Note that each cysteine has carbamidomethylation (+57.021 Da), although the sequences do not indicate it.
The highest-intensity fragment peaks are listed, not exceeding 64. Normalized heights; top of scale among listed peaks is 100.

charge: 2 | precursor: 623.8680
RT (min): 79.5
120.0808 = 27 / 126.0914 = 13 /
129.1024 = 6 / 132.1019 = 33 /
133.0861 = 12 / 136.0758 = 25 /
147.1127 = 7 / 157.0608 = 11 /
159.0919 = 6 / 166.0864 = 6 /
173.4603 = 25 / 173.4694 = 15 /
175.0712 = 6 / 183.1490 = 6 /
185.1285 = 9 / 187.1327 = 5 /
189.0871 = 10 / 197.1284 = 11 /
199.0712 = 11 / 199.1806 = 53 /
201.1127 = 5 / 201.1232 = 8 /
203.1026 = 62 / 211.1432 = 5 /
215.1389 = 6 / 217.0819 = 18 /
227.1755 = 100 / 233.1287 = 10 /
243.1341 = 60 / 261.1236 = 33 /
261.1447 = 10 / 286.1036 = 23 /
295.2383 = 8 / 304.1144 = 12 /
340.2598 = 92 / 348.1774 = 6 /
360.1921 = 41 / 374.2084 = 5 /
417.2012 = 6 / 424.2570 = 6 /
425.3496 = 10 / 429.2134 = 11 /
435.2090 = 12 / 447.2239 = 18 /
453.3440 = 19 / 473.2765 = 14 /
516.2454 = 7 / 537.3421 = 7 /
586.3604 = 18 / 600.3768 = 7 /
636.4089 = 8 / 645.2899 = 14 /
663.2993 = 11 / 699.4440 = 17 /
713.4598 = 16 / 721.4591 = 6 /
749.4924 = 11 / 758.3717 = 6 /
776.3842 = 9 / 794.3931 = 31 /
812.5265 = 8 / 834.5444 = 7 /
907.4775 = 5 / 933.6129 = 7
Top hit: ILLLPYVSSEL
Confidence: high
Competing matches: none close
Modifications: none
Elemental formula: C60H99N11O17
Explained intensity: 67%
Backbone bonds with an ion: 8 of 10
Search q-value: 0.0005
Neutral mass: 1245.721 Da
Specificity: one end was not made by the enzyme
Explained peaks: 227.1755 [b2], 340.2598 [b3], 243.1341 [y2-18], 199.1806 [a2], 360.1921 [int PYV], 261.1236 [int PY], 132.1019 [y1], 794.3931 [y7], 136.0758 [imm Y], 286.1036 [int SSE-18], 453.3440 [b4], 217.0819 [int SE], 447.2239 [int PYVS], 713.4598 [b6], 473.2765 [int LPYV], 435.2090 [y4], 304.1144 [int SSE], 663.2993 [int PYVSSE], 199.0712 [int SE-18], 157.0608 [int SS-18], 425.3496 [a4], 233.1287 [int PY-28], 189.0871 [int SE-28], 261.1447 [y2], 776.3842 [y7-18], 812.5265 [b7], 348.1774 [y3], 175.0712 [int SS], 417.2012 [y4-18], 183.1490 [int LP-28], 211.1432 [int LP], 907.4775 [y8], 374.2084 [int LPY]

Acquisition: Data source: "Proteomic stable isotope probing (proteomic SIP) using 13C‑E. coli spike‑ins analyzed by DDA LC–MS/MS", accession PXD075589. Benchmarking of proteomic stable isotope probing: peptides from E. coli grown with defined 13C enrichment (2%, 5%, 50%) were spiked into mouse fecal microbiome peptides at 10:1 or 100:1 ratios, in triplicate. The aim was to assess detection and atom% quantification of labeled peptides in a complex community background. Sample conditions: organism: mouse gut microbiome with Escherichia coli spike-in; material: feces peptides spiked with E. coli peptides; treatment: 13C-labeled E. coli peptide spike-in; dose: 2 atom% 13C. Proteins were proteolysed with trypsin. Fragmentation was carried out by HCD, with Orbitrap Fusion as the instrument.